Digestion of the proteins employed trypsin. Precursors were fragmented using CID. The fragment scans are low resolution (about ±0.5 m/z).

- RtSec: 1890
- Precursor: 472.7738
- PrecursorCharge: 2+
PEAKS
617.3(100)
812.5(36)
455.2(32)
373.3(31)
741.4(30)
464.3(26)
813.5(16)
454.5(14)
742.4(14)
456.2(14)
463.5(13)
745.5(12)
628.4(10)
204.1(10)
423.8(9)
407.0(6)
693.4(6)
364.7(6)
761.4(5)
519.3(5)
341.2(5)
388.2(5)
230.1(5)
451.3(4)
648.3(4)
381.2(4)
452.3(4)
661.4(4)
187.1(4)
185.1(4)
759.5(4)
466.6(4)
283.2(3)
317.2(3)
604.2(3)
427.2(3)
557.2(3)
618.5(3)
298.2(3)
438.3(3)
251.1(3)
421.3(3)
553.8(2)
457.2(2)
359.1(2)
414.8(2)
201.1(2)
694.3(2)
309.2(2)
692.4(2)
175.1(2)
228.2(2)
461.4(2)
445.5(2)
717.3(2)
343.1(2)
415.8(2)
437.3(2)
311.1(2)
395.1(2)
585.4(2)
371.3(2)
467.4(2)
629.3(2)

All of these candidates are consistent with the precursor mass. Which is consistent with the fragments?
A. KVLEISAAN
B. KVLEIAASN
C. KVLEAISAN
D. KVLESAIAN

Chosen: D (KVLESAIAN). Count the b and y ions that match: 9 for A, 6 for B, 9 for C and 13 for D.

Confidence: confident, 99%
Peak identities:
187.1 y2-17
204.1 y2
228.2 b2
317.2 y3
341.2 b3
388.2 y4
557.2 b5
604.2 y6
628.4 b6
629.3 b6+i
717.3 y7
741.4 b7
742.4 b7+i
812.5 b8
813.5 b8+i